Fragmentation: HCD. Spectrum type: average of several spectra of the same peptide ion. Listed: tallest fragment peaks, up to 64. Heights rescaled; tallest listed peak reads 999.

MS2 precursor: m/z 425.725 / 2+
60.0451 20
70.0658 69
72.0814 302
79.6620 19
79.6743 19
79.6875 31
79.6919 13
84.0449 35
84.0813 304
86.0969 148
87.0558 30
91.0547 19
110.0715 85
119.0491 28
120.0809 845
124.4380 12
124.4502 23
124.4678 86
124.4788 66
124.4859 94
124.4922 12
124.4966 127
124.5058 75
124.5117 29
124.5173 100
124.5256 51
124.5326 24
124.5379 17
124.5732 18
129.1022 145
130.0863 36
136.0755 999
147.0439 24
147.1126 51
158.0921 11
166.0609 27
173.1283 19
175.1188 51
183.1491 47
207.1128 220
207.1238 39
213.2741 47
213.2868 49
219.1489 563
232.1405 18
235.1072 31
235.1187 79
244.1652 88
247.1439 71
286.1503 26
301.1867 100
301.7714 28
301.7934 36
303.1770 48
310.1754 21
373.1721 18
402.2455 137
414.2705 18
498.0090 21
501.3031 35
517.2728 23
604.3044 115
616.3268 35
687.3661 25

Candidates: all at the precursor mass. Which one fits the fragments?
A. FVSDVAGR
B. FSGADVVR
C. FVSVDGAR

A, which is FVSDVAGR. For the b and y ions, the match counts are 7 for A, 3 for B and 5 for C.

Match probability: 99%
Explained peaks:
120.0809: immonium F
219.1489: a2
72.0814: immonium V
402.2455: y4
604.3044: y6
247.1439: b2
175.1188: y1
303.1770: y3
286.1503: y3-NH3
517.2728: y5
60.0451: immonium S
232.1405: y2
373.1721: int. SDVA
158.0921: y1-NH3